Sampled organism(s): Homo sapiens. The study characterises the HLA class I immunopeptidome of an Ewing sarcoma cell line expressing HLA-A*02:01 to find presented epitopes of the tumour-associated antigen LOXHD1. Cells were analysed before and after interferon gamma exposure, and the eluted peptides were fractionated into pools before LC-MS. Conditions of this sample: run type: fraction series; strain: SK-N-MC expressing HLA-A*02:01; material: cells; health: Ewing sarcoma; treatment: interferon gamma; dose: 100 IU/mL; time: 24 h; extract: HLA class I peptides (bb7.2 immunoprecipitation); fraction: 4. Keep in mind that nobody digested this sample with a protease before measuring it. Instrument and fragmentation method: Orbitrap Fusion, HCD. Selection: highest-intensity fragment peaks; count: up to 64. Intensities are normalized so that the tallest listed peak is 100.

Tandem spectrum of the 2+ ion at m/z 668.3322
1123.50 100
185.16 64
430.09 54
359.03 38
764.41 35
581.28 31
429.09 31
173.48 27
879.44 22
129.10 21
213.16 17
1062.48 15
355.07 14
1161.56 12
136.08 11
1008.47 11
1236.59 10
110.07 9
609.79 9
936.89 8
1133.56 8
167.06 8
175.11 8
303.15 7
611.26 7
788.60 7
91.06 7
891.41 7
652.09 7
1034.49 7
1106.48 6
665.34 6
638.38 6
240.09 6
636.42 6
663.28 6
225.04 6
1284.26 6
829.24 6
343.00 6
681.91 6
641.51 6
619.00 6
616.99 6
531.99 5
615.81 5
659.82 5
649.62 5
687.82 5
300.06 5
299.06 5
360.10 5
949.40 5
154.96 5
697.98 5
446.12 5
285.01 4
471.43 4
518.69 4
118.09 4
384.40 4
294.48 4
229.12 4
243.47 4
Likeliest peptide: VIDEDYRGNVGV (0.99)
Modifications: none; Mass error: +2.4 ppm; Matched intensity: 50%; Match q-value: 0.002; Source protein: Deoxyuridine 5'-triphosphate nucleotidohydrolase, mitochondrial (DUT, P33316); Residues: 188-199; Observed mass: 1334.650 Da; Order taken from the database: Y6-R7, G8-N9
Ions assigned: 118.09 y1, 136.08 imm. Y, 175.11 y2, 185.16 a2, 213.16 b2, 229.12 ID internal, 360.10 DED internal, 581.28 b10++, 609.79 b11++, 659.82 precursor-NH3++, 764.41 y7, 879.44 y8, 891.41 b7, 1008.47 y9, 1034.49 a9, 1062.48 b9, 1106.48 y10-NH3, 1123.50 y10, 1133.56 a10, 1161.56 b10, 1236.59 y11